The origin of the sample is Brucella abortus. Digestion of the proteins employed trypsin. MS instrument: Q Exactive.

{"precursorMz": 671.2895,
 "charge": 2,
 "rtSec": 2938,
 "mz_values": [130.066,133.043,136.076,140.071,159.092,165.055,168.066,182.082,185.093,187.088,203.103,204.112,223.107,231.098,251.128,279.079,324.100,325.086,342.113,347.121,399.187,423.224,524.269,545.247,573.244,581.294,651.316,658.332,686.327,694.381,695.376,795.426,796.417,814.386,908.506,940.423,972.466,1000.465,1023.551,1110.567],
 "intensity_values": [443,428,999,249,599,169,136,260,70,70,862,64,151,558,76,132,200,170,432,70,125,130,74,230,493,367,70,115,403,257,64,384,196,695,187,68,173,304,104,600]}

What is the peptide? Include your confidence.
1. YSNAHIQWC(cam)Y (99%)

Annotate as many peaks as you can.
136.076 imm. Y, 814.386 b7, 159.092 imm. W, 573.244 b5, 342.113 y2, 133.043 imm. C(cam), 686.327 b6, 1000.465 b8, 182.082 y1, 545.247 a5, 324.100 y2-H2O, 972.466 a8, 223.107 a2, 399.187 b7-NH3^2, 658.332 a6